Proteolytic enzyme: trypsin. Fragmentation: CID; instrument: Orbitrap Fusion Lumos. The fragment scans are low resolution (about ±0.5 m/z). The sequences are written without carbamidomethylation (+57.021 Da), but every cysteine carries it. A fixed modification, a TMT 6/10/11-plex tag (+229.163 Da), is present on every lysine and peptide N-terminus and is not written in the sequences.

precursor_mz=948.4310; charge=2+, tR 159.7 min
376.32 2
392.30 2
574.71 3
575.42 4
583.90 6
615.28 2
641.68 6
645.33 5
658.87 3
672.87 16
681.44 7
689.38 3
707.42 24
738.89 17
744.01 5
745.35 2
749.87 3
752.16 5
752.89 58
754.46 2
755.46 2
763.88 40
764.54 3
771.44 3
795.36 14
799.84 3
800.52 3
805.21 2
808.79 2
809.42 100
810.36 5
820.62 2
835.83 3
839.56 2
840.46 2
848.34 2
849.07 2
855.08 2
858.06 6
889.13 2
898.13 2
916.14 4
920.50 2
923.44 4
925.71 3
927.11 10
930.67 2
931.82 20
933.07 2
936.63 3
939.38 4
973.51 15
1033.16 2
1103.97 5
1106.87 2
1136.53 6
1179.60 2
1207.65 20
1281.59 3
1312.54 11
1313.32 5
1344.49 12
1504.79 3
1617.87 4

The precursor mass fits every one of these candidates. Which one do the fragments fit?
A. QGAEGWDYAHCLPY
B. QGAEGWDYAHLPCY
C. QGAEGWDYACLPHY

A, that is, QGAEGWDYAHCLPY. Matched ions (b and y): 16 for A, 11 for B and 9 for C.

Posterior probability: 99%
Annotated peaks: y(3) at 392.30 | b(4) at 615.28 | b(10) 2+ at 672.87 | y(5) at 689.38 | b(11) 2+ at 752.89 | b(12) 2+ at 809.42 | y(7) at 923.44 | b(7) at 973.51 | b(8) at 1136.53 | b(9) at 1207.65 | y(10) at 1281.59 | b(10) at 1344.49 | b(11) at 1504.79 | b(12) at 1617.87